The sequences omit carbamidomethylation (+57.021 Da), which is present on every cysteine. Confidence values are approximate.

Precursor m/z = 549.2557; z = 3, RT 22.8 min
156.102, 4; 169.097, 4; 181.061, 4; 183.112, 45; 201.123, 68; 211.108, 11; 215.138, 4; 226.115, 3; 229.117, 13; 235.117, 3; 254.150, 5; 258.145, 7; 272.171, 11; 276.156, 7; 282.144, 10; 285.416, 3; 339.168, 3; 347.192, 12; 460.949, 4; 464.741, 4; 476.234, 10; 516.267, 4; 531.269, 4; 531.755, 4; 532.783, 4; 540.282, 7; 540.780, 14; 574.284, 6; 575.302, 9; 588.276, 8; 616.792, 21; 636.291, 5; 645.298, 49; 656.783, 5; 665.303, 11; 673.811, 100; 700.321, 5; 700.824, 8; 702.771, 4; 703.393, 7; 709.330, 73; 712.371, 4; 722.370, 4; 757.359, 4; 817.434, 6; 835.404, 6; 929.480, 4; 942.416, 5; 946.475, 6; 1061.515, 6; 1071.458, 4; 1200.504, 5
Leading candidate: EVAGGGNDENKVEAEK
Estimated confidence: 99%
PTMs: none
Theoretical neutral mass: 1644.7591 Da
Precursor error: -8.4 ppm
Matched intensity: 73%
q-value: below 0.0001
Precursor neutral mass: 1644.745 Da
Order not fixed by the main ion series: E1-V2, E15-K16
Assigned peaks:
201.123,a2
211.108,b2-H2O
229.117,b2
258.145,y2-H2O
276.156,y2
282.144,b3-H2O
339.168,b4-H2O
347.192,y3
464.741,y8-H2O++
476.234,y4
531.269,y9++
575.302,y5
588.276,y10++
616.792,y11++
636.291,y12-H2O++
645.298,y12++
665.303,y13-NH3++
673.811,y13++
700.321,y14-H2O++
700.824,y14-NH3++
703.393,y6
709.330,y14++
817.434,y7
946.475,y8
1061.515,y9
1071.458,b11

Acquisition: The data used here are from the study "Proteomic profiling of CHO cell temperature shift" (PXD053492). Sample from Cricetulus griseus. Sample conditions: strain: CHO-K1 (monoclonal antibody producing); material: cells; medium: SFM-II; treatment: temperature shift to 31 °C. Cleavage enzyme: trypsin. The spectra come from Orbitrap Eclipse, and fragmentation was by HCD.